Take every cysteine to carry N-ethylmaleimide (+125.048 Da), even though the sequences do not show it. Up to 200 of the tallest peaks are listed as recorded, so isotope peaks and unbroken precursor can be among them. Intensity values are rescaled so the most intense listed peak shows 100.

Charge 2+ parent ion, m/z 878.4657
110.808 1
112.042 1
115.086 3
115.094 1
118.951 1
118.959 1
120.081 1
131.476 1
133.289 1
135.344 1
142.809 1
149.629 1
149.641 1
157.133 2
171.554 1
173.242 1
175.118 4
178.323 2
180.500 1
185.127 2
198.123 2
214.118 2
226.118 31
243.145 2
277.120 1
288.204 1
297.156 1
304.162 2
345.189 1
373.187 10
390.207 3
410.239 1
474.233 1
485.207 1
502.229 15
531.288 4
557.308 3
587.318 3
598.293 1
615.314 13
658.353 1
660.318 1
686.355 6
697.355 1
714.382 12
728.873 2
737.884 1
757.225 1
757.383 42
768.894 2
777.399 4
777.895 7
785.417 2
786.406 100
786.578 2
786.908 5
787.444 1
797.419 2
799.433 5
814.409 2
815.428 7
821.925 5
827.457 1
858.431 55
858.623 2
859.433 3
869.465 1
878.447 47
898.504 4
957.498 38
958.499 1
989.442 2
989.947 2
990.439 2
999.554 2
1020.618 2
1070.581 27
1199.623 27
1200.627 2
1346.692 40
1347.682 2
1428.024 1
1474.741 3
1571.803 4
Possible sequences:
#1 LAPQFELVTPENIER 99%
Modified residues: none; Molecular formula: C79H126N20O25; Precursor mass error: -2.0 ppm; Bond coverage: 12 of 14; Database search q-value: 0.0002; Neutral mass: 1754.917 Da
Interpreted peaks: Imm-F at 120.081, a2 at 157.133, y1 at 175.118, b2 at 185.127, int PQ-28 at 198.123, int PQ at 226.118, int FE at 277.120, int APQ at 297.156, y2 at 304.162, int PQF at 373.187, b4 at 410.239, int PQFE at 502.229, y4 at 531.288, b5 at 557.308, int PQFEL at 615.314, a6 at 658.353, b6 at 686.355, int PQFELV at 714.382, y12-18(2+) at 728.873, y12(2+) at 737.884, y6 at 757.383, y13-18(2+) at 777.399, y13-17(2+) at 777.895, y13(2+) at 786.406, y13(2+)+i at 786.908, b7 at 799.433, y14(2+) at 821.925, y7 at 858.431, y7+i at 859.433, parent-18(2+) at 869.465, b8 at 898.504, y8 at 957.498, y8+i at 958.499, b9 at 999.554, y9 at 1070.581, y10 at 1199.623, y10+i at 1200.627, y11 at 1346.692, y12 at 1474.741, y13 at 1571.803

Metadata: The study covers Yarrowia lipolytica and Rhodotorula toruloides. Recorded for this sample: strain: IFO0880; material: cells; method: label-free data-dependent acquisition, Orbitrap Fusion Lumos. Digestion protease: trypsin. Fragmentation: HCD.